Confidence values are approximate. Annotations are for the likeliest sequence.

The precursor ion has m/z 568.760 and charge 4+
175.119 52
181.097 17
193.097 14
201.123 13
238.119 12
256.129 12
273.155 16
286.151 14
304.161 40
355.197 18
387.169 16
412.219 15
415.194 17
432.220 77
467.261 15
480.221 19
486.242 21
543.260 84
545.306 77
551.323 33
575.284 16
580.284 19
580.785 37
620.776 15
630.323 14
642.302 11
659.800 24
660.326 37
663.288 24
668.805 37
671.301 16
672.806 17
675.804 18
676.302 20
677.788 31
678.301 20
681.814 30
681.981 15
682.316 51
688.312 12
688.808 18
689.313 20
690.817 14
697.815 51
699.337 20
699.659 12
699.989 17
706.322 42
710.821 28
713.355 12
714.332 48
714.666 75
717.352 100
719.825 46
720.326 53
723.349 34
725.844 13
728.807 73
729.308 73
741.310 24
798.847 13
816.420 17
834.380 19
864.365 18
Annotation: [(175.119, "y1 +R"), (304.161, "y2 +E"), (432.220, "y3 +Q"), (545.306, "y4 +L"), (273.155, "y4^2"), (660.326, "y5 +D"), (717.352, "y6 +G"), (816.420, "y7 +V"), (620.776, "y11^2"), (671.301, "y12^2 +T"), (719.825, "y13^2 +P"), (387.169, "b4"), (486.242, "b5 +V"), (543.260, "b6 +G"), (706.322, "b7 +Y"), (834.380, "b8 +Q"), (286.151, "y2-H2O"), (415.194, "y3-NH3"), (699.337, "y6-H2O"), (710.821, "y13-H2O^2"), (688.312, "b7-H2O"), (238.119, "int. PSA-H2O"), (256.129, "int. PSA"), (355.197, "int. PSAV"), (412.219, "int. PSAVG"), (575.284, "int. PSAVGY"), (720.326, "y13^2 M+1")]
Call: MPSAVGYQPTLGTDVGDLQER with a calcium ion in place of two protons (+37.947 Da); the site is not settled
Confidence in the match: 90%
Taxon: Synechocystis sp.
Observed mass: 2271.011 Da

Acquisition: Taxonomy: Synechocystis sp. PCC 6803 substr. GT-S. Conditions of this sample: treatment: BS3 chemical cross-linking. The protease used was trypsin. Data acquired on Q Exactive HF.